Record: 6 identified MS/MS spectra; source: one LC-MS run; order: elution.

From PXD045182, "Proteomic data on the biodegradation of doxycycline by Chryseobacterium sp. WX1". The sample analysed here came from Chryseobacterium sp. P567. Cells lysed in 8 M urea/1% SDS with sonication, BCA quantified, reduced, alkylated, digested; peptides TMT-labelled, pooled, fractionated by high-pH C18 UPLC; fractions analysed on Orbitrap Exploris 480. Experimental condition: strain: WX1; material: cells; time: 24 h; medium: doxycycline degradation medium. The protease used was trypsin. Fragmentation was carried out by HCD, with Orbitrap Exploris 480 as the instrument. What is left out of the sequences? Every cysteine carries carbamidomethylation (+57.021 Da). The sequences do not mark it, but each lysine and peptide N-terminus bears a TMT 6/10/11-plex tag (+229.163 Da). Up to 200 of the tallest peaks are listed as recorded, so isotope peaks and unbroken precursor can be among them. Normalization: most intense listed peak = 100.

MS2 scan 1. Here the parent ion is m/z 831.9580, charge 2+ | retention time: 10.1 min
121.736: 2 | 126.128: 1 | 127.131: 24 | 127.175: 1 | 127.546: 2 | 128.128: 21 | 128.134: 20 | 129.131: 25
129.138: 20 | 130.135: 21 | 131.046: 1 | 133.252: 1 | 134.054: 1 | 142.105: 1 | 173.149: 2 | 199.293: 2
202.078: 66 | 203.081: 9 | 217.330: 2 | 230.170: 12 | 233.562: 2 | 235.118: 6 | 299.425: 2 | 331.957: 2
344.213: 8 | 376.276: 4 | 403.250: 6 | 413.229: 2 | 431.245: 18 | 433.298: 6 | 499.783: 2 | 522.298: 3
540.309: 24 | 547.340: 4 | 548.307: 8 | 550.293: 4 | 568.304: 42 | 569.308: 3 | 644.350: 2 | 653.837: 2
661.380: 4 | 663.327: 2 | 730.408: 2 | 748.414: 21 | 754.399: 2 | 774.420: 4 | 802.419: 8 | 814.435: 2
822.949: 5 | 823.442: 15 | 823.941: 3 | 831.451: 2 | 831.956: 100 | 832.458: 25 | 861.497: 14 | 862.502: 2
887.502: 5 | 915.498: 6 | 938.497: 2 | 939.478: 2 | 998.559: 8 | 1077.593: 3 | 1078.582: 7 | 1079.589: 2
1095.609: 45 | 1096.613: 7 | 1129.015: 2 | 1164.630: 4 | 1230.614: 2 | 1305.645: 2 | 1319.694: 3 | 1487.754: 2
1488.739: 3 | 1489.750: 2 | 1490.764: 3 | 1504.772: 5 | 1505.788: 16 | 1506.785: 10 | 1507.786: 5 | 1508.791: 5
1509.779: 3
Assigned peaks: 376.276 = y1; 433.298 = y2; 547.340 = y3; 661.380 = y4; 748.414 = y5; 861.497 = y6; 998.559 = y7; 499.783 = y7++; 1095.609 = y8; 548.307 = y8++; 1319.694 = y10; 344.213 = b1; 431.245 = b2; 568.304 = b3; 802.419 = b5; 915.498 = b6; 1230.614 = b9; 644.350 = y4-NH3; 730.408 = y5-H2O; 1077.593 = y8-H2O; 1078.582 = y8-NH3; 550.293 = b3-H2O; 403.250 = a2; 540.309 = a3; 774.420 = a5; 887.502 = a6; 822.949 = precursor-H2O++; 823.442 = precursor-NH3++; 831.956 = precursor++; 235.118 = HP internal; 230.170 = tag ion; 126.128 = reporter; 127.131 = reporter; 128.128 = reporter; 128.134 = reporter; 129.131 = reporter; 129.138 = reporter; 130.135 = reporter; 569.308 = b3 isotope; 823.941 = precursor-NH3++ isotope; 832.458 = precursor++ isotope; 862.502 = y6 isotope; 1079.589 = y8-NH3 isotope; 1096.613 = y8 isotope
Top hit: NSHPHLSNNGK (prob. 0.99)

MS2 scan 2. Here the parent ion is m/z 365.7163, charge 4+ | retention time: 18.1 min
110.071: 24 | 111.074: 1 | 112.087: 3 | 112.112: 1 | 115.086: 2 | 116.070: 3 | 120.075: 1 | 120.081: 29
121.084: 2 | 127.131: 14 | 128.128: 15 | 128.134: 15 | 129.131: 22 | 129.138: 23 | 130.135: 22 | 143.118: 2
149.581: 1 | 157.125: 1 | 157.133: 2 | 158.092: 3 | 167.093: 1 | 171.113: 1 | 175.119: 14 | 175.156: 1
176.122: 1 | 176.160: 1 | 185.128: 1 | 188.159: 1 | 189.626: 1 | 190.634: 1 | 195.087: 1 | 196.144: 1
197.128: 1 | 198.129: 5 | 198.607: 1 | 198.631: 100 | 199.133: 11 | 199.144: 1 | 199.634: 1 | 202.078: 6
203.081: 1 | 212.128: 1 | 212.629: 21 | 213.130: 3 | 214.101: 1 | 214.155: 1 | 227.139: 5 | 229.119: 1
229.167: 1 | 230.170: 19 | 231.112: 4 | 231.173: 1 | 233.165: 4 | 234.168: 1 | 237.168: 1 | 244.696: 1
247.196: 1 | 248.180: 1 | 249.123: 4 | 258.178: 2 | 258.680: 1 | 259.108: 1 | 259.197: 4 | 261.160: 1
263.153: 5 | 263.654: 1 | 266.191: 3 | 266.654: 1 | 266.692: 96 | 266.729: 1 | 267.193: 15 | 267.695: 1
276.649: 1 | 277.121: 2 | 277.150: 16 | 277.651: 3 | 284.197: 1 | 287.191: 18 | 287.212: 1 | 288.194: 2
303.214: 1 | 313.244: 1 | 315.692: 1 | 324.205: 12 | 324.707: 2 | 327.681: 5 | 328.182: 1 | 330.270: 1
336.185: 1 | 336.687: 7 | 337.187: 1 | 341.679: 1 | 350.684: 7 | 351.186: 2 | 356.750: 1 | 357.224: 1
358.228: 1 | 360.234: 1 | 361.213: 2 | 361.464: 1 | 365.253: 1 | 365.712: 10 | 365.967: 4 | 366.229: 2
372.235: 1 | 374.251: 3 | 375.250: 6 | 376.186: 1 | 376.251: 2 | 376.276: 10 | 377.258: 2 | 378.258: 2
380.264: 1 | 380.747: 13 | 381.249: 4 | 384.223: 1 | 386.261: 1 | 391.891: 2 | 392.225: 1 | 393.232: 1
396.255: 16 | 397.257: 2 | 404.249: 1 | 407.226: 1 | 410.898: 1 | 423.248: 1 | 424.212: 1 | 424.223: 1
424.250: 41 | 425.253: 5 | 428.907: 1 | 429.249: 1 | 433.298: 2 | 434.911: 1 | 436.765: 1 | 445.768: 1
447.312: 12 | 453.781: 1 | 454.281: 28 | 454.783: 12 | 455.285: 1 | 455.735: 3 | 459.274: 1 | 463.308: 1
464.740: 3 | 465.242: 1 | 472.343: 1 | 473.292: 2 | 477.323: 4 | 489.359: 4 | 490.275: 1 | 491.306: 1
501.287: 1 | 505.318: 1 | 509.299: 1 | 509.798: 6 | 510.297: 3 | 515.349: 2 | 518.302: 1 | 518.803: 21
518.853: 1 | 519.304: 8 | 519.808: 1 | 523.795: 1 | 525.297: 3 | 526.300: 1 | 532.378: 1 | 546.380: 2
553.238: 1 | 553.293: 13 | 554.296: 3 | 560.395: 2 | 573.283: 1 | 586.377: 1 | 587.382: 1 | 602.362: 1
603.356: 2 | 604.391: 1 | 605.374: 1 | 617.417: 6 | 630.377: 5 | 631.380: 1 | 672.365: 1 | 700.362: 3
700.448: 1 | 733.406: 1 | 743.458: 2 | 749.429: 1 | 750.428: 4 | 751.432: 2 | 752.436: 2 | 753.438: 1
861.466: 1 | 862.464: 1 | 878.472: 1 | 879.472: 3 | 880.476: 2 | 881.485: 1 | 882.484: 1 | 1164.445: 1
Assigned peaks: 175.119 = y1; 532.378 = y2; 266.692 = y2++; 324.205 = y3++; 380.747 = y4++; 454.281 = y5++; 518.803 = y6++; 391.891 = y7+++; 287.191 = b1; 424.250 = b2; 212.629 = b2++; 553.293 = b3; 277.150 = b3++; 700.362 = b4; 350.684 = b4++; 407.226 = b5++; 464.740 = b6++; 429.249 = b7+++; 158.092 = y1-NH3; 515.349 = y2-NH3; 258.178 = y2-NH3++; 630.377 = y3-NH3; 315.692 = y3-NH3++; 743.458 = y4-NH3; 372.235 = y4-NH3++; 445.768 = y5-NH3++; 509.798 = y6-H2O++; 341.679 = b4-H2O++; 455.735 = b6-H2O++; 259.197 = a1; 396.255 = a2; 525.297 = a3; 672.365 = a4; 361.213 = precursor-H2O++++; 229.119 = LD internal; 233.165 = FL-CO internal; 261.160 = FL internal; 376.186 = FLD internal; 473.292 = DK internal; 586.377 = LDK internal; 110.071 = imm. H; 112.087 = imm. R-NH3; 120.081 = imm. F; 230.170 = tag ion; 127.131 = reporter; 128.128 = reporter; 128.134 = reporter; 129.131 = reporter; 129.138 = reporter; 130.135 = reporter; 111.074 = imm. H isotope; 121.084 = imm. F isotope; 176.122 = y1 isotope; 213.130 = b2++ isotope; 231.173 = tag ion isotope; 234.168 = FL-CO internal isotope; 258.680 = y2-NH3++ isotope; 267.193 = y2++ isotope; 267.695 = y2++ 2nd isotope; 277.651 = b3++ isotope; 288.194 = b1 isotope; 324.707 = y3++ isotope; 351.186 = b4++ isotope; 361.464 = precursor-H2O++++ isotope; 381.249 = y4++ isotope; 392.225 = y7+++ isotope; 397.257 = a2 isotope; 425.253 = b2 isotope; 454.783 = y5++ isotope; 455.285 = y5++ 2nd isotope; 465.242 = b6++ isotope; 510.297 = y6-H2O++ isotope; 519.304 = y6++ isotope; 519.808 = y6++ 2nd isotope; 526.300 = a3 isotope; 554.296 = b3 isotope; 631.380 = y3-NH3 isotope
Top hit: GHEFLDKR (prob. 0.99)

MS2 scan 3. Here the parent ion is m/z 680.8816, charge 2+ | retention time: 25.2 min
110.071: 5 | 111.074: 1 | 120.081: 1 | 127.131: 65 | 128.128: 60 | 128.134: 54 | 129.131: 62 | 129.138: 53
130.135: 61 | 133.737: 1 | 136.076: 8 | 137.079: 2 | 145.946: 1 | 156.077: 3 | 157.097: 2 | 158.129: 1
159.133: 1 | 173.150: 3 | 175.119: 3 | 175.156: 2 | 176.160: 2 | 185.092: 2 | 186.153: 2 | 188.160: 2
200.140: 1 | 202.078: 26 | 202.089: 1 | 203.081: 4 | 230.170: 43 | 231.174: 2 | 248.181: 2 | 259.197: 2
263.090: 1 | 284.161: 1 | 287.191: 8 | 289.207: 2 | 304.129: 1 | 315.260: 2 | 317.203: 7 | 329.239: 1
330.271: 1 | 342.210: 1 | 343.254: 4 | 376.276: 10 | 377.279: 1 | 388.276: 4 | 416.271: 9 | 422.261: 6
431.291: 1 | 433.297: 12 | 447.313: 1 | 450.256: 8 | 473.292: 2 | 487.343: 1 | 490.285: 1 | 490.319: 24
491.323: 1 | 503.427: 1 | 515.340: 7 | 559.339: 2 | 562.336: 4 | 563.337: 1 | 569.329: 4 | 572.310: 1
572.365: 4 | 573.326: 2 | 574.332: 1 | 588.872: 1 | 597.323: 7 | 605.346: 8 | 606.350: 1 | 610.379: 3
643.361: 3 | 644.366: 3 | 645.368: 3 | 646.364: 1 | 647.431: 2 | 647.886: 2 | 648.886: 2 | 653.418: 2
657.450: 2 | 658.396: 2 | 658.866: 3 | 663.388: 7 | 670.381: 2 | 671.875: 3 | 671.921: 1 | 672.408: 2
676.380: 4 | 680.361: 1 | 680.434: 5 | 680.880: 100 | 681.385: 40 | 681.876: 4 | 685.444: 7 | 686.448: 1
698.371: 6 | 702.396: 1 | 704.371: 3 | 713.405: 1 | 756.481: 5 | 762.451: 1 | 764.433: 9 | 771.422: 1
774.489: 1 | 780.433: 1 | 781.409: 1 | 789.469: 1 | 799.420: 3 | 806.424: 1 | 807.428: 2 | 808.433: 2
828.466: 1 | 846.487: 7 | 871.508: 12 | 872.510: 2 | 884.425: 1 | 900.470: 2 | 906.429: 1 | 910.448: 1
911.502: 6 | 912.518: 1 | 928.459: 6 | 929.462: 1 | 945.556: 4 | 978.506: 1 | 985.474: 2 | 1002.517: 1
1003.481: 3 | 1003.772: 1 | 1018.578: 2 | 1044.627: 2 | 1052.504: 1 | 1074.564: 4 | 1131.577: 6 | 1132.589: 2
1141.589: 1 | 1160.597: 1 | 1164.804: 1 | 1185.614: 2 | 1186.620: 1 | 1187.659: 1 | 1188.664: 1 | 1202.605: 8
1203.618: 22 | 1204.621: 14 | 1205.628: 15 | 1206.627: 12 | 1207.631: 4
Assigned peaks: 376.276 = y1; 433.297 = y2; 562.336 = y3; 663.388 = y4; 764.433 = y5; 911.502 = y6; 1074.564 = y7; 287.191 = b1; 450.256 = b2; 597.323 = b3; 698.371 = b4; 799.420 = b5; 928.459 = b6; 985.474 = b7; 416.271 = y2-NH3; 781.409 = b5-H2O; 910.448 = b6-H2O; 259.197 = a1; 422.261 = a2; 569.329 = a3; 771.422 = a5; 900.470 = a6; 671.875 = precursor-H2O++; 680.880 = precursor++; 120.081 = imm. F; 136.076 = imm. Y; 230.170 = tag ion; 127.131 = reporter; 128.128 = reporter; 128.134 = reporter; 129.131 = reporter; 129.138 = reporter; 130.135 = reporter; 137.079 = imm. Y isotope; 231.174 = tag ion isotope; 377.279 = y1 isotope; 563.337 = y3 isotope; 681.385 = precursor++ isotope; 929.462 = b6 isotope
Top hit: GYFTTEGK (prob. 0.99)

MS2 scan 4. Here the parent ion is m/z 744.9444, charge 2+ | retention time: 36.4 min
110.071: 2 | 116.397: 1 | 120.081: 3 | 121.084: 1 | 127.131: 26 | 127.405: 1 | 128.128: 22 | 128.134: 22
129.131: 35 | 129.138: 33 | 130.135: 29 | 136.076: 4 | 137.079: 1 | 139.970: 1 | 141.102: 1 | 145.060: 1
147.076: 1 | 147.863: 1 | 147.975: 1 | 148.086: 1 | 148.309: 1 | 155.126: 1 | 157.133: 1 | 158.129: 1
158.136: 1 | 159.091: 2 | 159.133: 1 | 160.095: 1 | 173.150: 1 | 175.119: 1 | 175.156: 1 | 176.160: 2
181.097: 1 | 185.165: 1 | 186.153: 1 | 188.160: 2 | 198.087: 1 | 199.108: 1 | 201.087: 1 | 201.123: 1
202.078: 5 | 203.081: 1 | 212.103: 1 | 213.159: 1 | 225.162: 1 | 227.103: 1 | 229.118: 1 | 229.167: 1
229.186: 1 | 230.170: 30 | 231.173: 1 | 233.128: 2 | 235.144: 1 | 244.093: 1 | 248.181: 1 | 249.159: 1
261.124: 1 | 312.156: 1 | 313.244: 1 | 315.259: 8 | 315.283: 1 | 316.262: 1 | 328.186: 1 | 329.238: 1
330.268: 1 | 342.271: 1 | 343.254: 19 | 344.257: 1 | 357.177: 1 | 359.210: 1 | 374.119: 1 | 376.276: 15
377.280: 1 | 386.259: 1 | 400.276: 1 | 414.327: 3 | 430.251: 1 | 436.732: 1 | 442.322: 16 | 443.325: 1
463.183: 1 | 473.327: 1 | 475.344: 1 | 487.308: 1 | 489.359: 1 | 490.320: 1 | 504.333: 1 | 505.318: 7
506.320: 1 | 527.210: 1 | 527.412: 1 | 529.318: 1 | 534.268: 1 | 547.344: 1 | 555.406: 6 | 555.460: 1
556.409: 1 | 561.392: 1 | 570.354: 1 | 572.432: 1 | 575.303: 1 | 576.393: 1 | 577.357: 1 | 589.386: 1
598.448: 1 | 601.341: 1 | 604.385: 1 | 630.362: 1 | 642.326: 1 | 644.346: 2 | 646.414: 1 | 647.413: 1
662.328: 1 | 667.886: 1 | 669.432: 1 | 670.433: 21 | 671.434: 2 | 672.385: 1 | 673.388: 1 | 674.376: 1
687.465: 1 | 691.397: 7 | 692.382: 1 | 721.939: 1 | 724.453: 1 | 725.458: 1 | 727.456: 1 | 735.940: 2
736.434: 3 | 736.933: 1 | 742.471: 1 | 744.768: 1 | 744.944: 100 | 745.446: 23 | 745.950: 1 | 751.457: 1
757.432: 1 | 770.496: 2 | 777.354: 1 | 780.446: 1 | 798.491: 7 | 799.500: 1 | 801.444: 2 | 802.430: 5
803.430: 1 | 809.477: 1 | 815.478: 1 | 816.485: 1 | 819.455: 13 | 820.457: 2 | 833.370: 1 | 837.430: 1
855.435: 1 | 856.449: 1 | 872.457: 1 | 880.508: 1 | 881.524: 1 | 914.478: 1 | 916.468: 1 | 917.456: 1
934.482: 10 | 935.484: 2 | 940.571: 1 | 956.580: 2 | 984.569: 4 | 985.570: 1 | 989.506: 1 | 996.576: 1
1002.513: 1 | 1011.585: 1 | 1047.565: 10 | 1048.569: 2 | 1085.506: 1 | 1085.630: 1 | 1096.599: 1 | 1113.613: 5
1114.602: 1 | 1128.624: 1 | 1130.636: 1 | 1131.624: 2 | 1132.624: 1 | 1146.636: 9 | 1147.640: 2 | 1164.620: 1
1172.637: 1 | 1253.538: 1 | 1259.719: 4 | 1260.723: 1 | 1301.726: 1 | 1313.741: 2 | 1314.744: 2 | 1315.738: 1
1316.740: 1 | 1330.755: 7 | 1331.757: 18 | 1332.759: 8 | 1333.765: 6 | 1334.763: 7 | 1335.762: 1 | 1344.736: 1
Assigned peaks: 376.276 = y1; 505.318 = y2; 691.397 = y3; 819.455 = y4; 934.482 = y5; 1047.565 = y6; 1146.636 = y7; 343.254 = b1; 442.322 = b2; 555.406 = b3; 670.433 = b4; 798.491 = b5; 984.569 = b6; 1113.613 = b7; 487.308 = y2-H2O; 673.388 = y3-H2O; 674.376 = y3-NH3; 801.444 = y4-H2O; 802.430 = y4-NH3; 916.468 = y5-H2O; 917.456 = y5-NH3; 1128.624 = y7-H2O; 315.259 = a1; 414.327 = a2; 527.412 = a3; 770.496 = a5; 956.580 = a6; 735.940 = precursor-H2O++; 736.434 = precursor-NH3++; 744.944 = precursor++; 185.165 = VI-CO internal; 201.123 = ID-CO internal; 213.159 = VI internal; 229.118 = ID internal; 244.093 = DQ internal; 328.186 = VID internal; 357.177 = IDQ internal; 159.091 = imm. W; 230.170 = tag ion; 127.131 = reporter; 128.128 = reporter; 128.134 = reporter; 129.131 = reporter; 129.138 = reporter; 130.135 = reporter; 160.095 = imm. W isotope; 231.173 = tag ion isotope; 316.262 = a1 isotope; 344.257 = b1 isotope; 377.280 = y1 isotope; 443.325 = b2 isotope; 506.320 = y2 isotope; 556.409 = b3 isotope; 671.434 = b4 isotope; 736.933 = precursor-NH3++ isotope; 745.446 = precursor++ isotope; 745.950 = precursor++ 2nd isotope; 799.500 = b5 isotope; 803.430 = y4-NH3 isotope; 820.457 = y4 isotope; 935.484 = y5 isotope; 985.570 = b6 isotope; 1048.569 = y6 isotope; 1147.640 = y7 isotope
Top hit: LVIDQWEK (prob. 0.99)

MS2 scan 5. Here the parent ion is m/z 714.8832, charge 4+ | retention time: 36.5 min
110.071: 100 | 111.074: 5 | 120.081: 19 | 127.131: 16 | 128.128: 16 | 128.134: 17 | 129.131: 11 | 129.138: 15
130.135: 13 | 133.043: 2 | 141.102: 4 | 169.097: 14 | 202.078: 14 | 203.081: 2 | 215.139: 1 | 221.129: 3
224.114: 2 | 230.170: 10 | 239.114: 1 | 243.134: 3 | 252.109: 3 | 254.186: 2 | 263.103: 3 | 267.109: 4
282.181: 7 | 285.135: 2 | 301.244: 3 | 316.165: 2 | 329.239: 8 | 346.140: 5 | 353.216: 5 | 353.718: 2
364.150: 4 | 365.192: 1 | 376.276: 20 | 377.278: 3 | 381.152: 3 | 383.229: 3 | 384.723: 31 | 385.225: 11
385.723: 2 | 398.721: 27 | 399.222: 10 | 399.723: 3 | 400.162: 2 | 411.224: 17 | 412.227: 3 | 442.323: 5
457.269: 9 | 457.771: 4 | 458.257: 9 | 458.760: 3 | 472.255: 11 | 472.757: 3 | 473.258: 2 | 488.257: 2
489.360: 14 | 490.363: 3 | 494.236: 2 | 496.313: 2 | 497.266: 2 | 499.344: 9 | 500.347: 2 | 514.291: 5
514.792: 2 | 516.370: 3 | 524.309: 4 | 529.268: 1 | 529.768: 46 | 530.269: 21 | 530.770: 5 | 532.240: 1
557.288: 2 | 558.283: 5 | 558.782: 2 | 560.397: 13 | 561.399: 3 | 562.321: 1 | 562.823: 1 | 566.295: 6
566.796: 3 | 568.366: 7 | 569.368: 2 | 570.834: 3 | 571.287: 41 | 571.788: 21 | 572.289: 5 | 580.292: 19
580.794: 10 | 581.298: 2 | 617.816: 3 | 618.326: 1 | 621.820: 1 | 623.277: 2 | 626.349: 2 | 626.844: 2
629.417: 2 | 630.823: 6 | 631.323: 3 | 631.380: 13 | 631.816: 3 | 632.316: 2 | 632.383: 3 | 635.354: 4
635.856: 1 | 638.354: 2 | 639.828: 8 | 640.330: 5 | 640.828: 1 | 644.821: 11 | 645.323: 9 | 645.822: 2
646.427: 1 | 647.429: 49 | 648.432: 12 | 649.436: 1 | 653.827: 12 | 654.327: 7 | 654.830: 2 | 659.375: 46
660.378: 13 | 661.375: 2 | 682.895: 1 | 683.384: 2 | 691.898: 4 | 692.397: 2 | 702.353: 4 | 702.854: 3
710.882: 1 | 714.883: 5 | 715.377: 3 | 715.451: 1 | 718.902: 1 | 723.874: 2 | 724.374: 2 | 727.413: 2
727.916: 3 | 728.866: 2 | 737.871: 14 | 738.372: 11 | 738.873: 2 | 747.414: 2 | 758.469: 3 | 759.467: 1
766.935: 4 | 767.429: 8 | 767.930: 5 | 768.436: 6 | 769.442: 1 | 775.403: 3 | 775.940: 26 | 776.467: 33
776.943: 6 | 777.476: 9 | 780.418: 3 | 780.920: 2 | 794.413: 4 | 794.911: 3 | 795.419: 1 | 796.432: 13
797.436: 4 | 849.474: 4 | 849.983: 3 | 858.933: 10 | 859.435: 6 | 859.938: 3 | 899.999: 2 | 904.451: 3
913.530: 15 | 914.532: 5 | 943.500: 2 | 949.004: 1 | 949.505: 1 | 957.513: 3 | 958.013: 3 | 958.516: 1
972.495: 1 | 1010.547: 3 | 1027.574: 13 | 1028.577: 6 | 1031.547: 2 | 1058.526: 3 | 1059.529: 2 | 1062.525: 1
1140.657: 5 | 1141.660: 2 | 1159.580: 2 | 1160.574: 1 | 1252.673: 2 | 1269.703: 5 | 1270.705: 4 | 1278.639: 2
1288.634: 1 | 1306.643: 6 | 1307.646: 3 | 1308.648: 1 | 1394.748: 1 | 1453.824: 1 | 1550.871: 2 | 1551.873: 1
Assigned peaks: 376.276 = y1; 489.360 = y2; 560.397 = y3; 647.429 = y4; 776.467 = y5; 913.530 = y6; 457.269 = y6++; 1027.574 = y7; 514.291 = y7++; 1140.657 = y8; 570.834 = y8++; 1269.703 = y9; 635.354 = y9++; 691.898 = y10++; 1453.824 = y11; 727.413 = y11++; 1550.871 = y12; 775.940 = y12++; 849.474 = y13++; 899.999 = y14++; 957.513 = y15++; 329.239 = b1; 442.323 = b2; 499.344 = b3; 659.375 = b4; 796.432 = b5; 398.721 = b5++; 943.500 = b6; 472.255 = b6++; 1058.526 = b7; 529.768 = b7++; 1159.580 = b8; 580.292 = b8++; 1306.643 = b9; 653.827 = b9++; 702.353 = b10++; 737.871 = b11++; 794.413 = b12++; 858.933 = b13++; 972.495 = b15++; 629.417 = y4-H2O; 758.469 = y5-H2O; 1010.547 = y7-NH3; 562.321 = y8-NH3++; 1252.673 = y9-NH3; 626.349 = y9-H2O++; 626.844 = y9-NH3++; 682.895 = y10-H2O++; 683.384 = y10-NH3++; 718.902 = y11-NH3++; 766.935 = y12-H2O++; 767.429 = y12-NH3++; 949.004 = y15-NH3++; 571.287 = b8-H2O++; 1288.634 = b9-H2O; 644.821 = b9-H2O++; 728.866 = b11-H2O++; 301.244 = a1; 631.380 = a4; 768.436 = a5; 714.883 = precursor++++; 141.102 = PA-CO internal; 169.097 = PA internal; 215.139 = IE-CO internal; 224.114 = NH-CO internal; 239.114 = HE-CO internal; 243.134 = IE internal; 252.109 = NH internal; 263.103 = FD internal; 267.109 = HE internal; 282.181 = PAI internal; 285.135 = HF internal; 316.165 = FPA internal; 346.140 = FDT-H2O internal; 364.150 = FDT internal; 365.192 = INH internal; 381.152 = NHE internal; 400.162 = HFD internal; 411.224 = PAIE internal; 494.236 = EINH internal; 524.309 = PAIEI internal; 638.354 = PAIEIN internal; 110.071 = imm. H; 120.081 = imm. F; 133.043 = imm. C(cam); 230.170 = tag ion; 127.131 = reporter; 128.128 = reporter; 128.134 = reporter; 129.131 = reporter; 129.138 = reporter; 130.135 = reporter; 111.074 = imm. H isotope; 377.278 = y1 isotope; 399.222 = b5++ isotope; 399.723 = b5++ 2nd isotope; 412.227 = PAIE internal isotope; 457.771 = y6++ isotope; 472.757 = b6++ isotope; 473.258 = b6++ 2nd isotope; 490.363 = y2 isotope; 500.347 = b3 isotope; 514.792 = y7++ isotope; 530.269 = b7++ isotope; 530.770 = b7++ 2nd isotope; 561.399 = y3 isotope; 562.823 = y8-NH3++ isotope; 571.788 = b8-H2O++ isotope; 572.289 = b8-H2O++ 2nd isotope; 580.794 = b8++ isotope; 581.298 = b8++ 2nd isotope; 632.383 = a4 isotope; 635.856 = y9++ isotope; 645.323 = b9-H2O++ isotope; 645.822 = b9-H2O++ 2nd isotope; 648.432 = y4 isotope; 649.436 = y4 2nd isotope; 654.327 = b9++ isotope; 654.830 = b9++ 2nd isotope; 660.378 = b4 isotope; 661.375 = b4 2nd isotope; 692.397 = y10++ isotope; 702.854 = b10++ isotope; 727.916 = y11++ isotope; 738.372 = b11++ isotope; 738.873 = b11++ 2nd isotope; 759.467 = y5-H2O isotope; 767.930 = y12-NH3++ isotope; 769.442 = a5 isotope; 777.476 = y5 isotope; 794.911 = b12++ isotope; 795.419 = b12++ 2nd isotope; 797.436 = b5 isotope; 849.983 = y13++ isotope; 859.435 = b13++ isotope; 859.938 = b13++ 2nd isotope; 914.532 = y6 isotope; 949.505 = y15-NH3++ isotope; 958.013 = y15++ isotope; 958.516 = y15++ 2nd isotope; 1028.577 = y7 isotope; 1059.529 = b7 isotope; 1141.660 = y8 isotope; 1160.574 = b8 isotope; 1270.705 = y9 isotope; 1307.646 = b9 isotope; 1308.648 = b9 2nd isotope; 1551.873 = y12 isotope
Top hit: VIGCHFDTFPAIEINHESALK (prob. 0.99)

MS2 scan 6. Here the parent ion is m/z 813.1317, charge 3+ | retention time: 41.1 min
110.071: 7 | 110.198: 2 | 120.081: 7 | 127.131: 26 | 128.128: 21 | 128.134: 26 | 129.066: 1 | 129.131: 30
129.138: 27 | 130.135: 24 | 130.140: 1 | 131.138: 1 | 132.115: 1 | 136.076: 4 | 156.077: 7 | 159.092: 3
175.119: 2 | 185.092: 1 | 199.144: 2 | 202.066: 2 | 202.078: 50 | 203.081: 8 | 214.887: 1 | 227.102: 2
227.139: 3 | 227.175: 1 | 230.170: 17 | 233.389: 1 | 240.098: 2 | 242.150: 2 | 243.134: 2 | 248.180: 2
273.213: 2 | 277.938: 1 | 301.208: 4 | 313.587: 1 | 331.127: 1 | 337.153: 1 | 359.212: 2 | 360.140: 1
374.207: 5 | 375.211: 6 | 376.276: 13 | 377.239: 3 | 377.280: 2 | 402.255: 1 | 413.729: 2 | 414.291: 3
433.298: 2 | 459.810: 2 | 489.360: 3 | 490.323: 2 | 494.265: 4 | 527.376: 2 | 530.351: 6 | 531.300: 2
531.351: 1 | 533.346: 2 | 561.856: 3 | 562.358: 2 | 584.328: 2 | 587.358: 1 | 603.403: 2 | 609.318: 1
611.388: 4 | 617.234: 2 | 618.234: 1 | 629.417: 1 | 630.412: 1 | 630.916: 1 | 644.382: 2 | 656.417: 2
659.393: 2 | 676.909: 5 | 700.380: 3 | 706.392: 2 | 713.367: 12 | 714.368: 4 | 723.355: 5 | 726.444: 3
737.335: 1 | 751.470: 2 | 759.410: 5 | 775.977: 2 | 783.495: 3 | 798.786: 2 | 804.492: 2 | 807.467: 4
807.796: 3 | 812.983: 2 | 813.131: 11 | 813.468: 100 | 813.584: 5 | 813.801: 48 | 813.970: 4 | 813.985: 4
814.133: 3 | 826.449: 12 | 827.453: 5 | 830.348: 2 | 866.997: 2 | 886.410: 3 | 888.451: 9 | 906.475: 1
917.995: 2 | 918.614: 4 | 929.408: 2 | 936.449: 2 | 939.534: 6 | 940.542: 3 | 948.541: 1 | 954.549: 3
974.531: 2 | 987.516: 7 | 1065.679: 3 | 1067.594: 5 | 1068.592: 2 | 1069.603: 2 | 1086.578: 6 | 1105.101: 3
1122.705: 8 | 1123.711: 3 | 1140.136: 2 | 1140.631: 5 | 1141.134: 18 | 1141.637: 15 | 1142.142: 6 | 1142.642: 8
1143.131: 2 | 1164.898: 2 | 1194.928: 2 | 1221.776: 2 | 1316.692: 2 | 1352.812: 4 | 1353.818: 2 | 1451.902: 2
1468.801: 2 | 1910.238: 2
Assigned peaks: 376.276 = y1; 603.403 = y3; 630.412 = y7++; 751.470 = y9++; 974.531 = y13++; 377.239 = b1; 490.323 = b2; 706.392 = b4; 936.449 = b6; 917.995 = b12++; 813.131 = precursor+++; 120.081 = imm. F; 230.170 = tag ion; 127.131 = reporter; 128.128 = reporter; 128.134 = reporter; 129.131 = reporter; 129.138 = reporter; 130.135 = reporter; 130.140 = reporter; 131.138 = reporter; 377.280 = y1 isotope; 630.916 = y7++ isotope
Top hit: FITDDDIEALKDQVK (prob. 0.90)